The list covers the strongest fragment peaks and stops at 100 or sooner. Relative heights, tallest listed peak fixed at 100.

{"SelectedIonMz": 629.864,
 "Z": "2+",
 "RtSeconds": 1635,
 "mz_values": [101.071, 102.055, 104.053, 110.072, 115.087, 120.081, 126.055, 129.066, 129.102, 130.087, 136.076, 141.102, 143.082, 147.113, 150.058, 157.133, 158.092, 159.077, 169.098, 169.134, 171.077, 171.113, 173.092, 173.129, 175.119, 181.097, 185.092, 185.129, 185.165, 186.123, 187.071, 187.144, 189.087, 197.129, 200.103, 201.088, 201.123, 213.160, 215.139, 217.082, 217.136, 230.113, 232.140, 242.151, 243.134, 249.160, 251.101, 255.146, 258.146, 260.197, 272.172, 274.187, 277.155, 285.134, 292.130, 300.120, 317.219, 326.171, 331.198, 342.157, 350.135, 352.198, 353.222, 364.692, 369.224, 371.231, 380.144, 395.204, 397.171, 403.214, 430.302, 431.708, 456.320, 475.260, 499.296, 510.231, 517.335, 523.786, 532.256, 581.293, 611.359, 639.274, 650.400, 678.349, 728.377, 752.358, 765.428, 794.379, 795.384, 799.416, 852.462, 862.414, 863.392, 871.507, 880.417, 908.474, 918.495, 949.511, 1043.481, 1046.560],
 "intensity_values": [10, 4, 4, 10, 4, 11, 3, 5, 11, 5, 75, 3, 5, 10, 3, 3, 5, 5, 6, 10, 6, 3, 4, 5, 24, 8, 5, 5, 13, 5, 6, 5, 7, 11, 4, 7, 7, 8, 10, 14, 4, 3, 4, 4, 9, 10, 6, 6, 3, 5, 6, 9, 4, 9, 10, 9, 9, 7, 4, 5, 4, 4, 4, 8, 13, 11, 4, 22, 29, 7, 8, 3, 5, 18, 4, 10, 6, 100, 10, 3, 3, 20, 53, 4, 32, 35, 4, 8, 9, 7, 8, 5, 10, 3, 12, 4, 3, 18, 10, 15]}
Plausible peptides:
#1 IVPPSDPALPPR	99%
Formula: C58H95N15O16 | Theoretical neutral mass: 1257.7081 Da | Neutral mass: 1257.713 Da
Annotated peaks: 158.092 y1-NH3; 175.119 y1; 185.165 a2; 213.160 b2; 255.146 y2-NH3; 272.172 y2; 300.120 int PSD; 352.198 y3-NH3; 369.224 y3; 397.171 int PPSD; 475.260 y9^2+; 523.786 y10^2+; 581.293 int PSDPAL; 650.400 y6; 765.428 y7; 852.462 y8; 949.511 y9; 1046.560 y10

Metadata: Cleavage enzyme: trypsin. Source instrument: Q Exactive.